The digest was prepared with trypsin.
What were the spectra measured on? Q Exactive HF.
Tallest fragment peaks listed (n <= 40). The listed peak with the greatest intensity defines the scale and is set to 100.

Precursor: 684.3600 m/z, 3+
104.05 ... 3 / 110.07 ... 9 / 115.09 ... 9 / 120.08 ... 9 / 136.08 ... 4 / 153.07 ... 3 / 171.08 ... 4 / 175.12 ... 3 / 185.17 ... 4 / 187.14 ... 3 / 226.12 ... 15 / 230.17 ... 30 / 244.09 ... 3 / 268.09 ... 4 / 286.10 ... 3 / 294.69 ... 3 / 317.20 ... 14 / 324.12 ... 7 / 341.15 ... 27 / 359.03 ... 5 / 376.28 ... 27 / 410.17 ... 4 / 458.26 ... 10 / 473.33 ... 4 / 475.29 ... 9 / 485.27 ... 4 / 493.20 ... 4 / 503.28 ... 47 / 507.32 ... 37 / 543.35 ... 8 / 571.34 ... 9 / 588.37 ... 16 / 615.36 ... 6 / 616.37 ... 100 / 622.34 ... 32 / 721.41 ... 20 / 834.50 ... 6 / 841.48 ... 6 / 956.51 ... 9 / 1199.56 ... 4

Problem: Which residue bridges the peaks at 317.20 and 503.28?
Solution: For a gap of 186.08, the match is tryptophan (W), with residue mass 186.08.

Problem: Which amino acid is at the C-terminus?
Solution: K (lysine).

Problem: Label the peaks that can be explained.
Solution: 104.05 = imm M | 226.12 = internal PQ | 230.17 = cleaved tag | 244.09 = internal QD | 317.20 = b1 | 341.15 = internal PQD | 376.28 = y1 | 475.29 = a2 | 485.27 = b2-H2O | 503.28 = b2 | 507.32 = y2 | 588.37 = a3 | 616.37 = b3 | 622.34 = y3 | 721.41 = y4 | 834.50 = y5 | 841.48 = b5 | 956.51 = b6 | 1199.56 = b8-H2O

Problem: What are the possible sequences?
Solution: [+229.1629]-SWLPQDC[+57.0215]TLVDMK[+229.1629] (fairly high, 90%)

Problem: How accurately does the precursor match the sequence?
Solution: Expected m/z 684.3617; deviation -2.5 ppm.

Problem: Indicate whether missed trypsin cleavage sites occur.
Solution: No.

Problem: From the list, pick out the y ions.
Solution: y1, y2, y3, y4 and y5.

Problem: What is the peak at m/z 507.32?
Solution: m/z 507.32 is assigned as y2, that is, the last 2 residues (MK), charge 1+.